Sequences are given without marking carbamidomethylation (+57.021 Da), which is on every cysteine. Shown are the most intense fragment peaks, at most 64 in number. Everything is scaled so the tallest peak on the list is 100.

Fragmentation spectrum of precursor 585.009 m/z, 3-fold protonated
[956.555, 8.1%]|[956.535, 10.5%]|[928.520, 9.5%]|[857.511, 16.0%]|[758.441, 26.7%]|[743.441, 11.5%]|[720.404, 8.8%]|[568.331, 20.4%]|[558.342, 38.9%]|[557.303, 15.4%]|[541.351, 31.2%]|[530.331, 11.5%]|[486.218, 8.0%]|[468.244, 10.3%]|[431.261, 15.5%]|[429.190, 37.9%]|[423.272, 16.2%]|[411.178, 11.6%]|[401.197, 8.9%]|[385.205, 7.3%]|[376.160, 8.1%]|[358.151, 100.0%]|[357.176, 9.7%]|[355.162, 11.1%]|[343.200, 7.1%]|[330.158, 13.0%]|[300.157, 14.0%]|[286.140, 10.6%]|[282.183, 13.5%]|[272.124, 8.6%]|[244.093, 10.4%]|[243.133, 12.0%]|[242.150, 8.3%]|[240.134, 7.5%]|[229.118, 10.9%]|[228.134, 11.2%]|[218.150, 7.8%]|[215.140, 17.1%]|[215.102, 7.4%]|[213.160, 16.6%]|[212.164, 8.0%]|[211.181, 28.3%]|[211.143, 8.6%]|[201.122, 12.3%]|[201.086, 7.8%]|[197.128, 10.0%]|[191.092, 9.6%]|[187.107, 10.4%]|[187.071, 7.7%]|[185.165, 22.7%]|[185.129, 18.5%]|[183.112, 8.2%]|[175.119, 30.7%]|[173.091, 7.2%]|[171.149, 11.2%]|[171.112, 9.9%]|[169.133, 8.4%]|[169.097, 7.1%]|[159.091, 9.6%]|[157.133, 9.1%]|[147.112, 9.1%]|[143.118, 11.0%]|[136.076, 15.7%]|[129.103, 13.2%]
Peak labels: 147.11 [y1]; 218.15 [y2]; 431.26 [y5]; 530.33 [y6]; 758.44 [y8]; 857.51 [y9]; 213.16 [b2]; 129.10 [y1-H2O]; 201.12 [y2-NH3]; 185.17 [a2]
Ranking:
1. IVIAEDGVVVDLVGGVAK (probable, 90%)
PTMs: none
Share of listed intensity explained: 16%
Backbone bonds with an ion: 7 of 17
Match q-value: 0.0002
Protein: Ribonuclease J (rnj, A0ABY3YXA4)
Protein positions: 422-439
Taxon: Streptomyces rimosus
Precursor neutral mass: 1752.005 Da
Order not shown by the fragments: I1-V2, I3-V9, D11-L12, G14-V16

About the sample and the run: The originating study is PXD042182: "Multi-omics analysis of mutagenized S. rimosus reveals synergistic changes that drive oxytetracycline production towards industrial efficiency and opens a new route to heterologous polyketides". Origin (species): Streptomyces rimosus subsp. rimosus. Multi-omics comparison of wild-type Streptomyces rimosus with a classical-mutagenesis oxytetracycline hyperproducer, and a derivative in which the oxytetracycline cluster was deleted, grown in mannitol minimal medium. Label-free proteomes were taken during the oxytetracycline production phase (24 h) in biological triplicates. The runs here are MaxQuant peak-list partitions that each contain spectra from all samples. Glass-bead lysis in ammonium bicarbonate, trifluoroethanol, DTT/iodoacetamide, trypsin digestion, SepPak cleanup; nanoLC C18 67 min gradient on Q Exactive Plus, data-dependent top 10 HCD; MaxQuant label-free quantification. Sample conditions: material: cells. The protease here was trypsin. Fragments with a clear isotope pattern were recalculated as singly charged ions.